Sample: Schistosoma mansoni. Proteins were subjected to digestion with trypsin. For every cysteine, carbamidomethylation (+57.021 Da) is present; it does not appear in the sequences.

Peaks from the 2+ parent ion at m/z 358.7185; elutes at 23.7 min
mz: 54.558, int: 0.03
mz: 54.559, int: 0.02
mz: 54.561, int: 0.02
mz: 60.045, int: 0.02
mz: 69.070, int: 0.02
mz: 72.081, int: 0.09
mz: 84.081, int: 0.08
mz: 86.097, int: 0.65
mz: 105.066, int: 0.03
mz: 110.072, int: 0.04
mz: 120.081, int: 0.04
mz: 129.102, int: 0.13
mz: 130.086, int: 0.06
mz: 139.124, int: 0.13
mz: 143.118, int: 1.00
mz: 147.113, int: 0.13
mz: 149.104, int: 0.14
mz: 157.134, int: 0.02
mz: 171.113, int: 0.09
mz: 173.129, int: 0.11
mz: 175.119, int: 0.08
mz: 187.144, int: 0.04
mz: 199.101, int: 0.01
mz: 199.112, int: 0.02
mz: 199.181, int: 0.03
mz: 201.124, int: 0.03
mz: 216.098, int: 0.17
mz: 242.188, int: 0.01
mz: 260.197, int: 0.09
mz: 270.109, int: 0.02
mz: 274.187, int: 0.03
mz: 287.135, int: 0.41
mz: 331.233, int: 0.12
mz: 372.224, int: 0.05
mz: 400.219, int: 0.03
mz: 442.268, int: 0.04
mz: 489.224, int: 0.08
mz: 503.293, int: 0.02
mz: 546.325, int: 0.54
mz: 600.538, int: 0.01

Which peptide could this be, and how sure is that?
GISQAIK
How sure: fairly high, 95%

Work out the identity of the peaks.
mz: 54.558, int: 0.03 unassigned
mz: 54.559, int: 0.02 unassigned
mz: 54.561, int: 0.02 unassigned
mz: 60.045, int: 0.02 immonium S
mz: 69.070, int: 0.02 unassigned
mz: 72.081, int: 0.09 unassigned
mz: 84.081, int: 0.08 immonium K-NH3
mz: 86.097, int: 0.65 immonium L/I
mz: 105.066, int: 0.03 unassigned
mz: 110.072, int: 0.04 unassigned
mz: 120.081, int: 0.04 unassigned
mz: 129.102, int: 0.13 y1-H2O
mz: 130.086, int: 0.06 y1-NH3
mz: 139.124, int: 0.13 unassigned
mz: 143.118, int: 1.00 a2
mz: 147.113, int: 0.13 y1
mz: 149.104, int: 0.14 unassigned
mz: 157.134, int: 0.02 unassigned
mz: 171.113, int: 0.09 b2
mz: 173.129, int: 0.11 internal IS-CO
mz: 175.119, int: 0.08 unassigned
mz: 187.144, int: 0.04 unassigned
mz: 199.101, int: 0.01 unassigned
mz: 199.112, int: 0.02 unassigned
mz: 199.181, int: 0.03 unassigned
mz: 201.124, int: 0.03 internal IS
mz: 216.098, int: 0.17 internal SQ
mz: 242.188, int: 0.01 y2-H2O
mz: 260.197, int: 0.09 y2
mz: 270.109, int: 0.02 unassigned
mz: 274.187, int: 0.03 unassigned
mz: 287.135, int: 0.41 internal SQA
mz: 331.233, int: 0.12 y3
mz: 372.224, int: 0.05 unassigned
mz: 400.219, int: 0.03 internal ISQA
mz: 442.268, int: 0.04 y4-NH3
mz: 489.224, int: 0.08 unassigned
mz: 503.293, int: 0.02 unassigned
mz: 546.325, int: 0.54 y5
mz: 600.538, int: 0.01 unassigned

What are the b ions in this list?
b2.

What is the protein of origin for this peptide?
PwLAP aminopeptidase (M17 family) (A0A5K4F847), residues 126 to 132; number of other genes with the same peptide: 2.

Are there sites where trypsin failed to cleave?
None were missed.

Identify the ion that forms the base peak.
At m/z 143.118: a2, corresponding to the first 2 residues (GI), charge 1+, minus CO.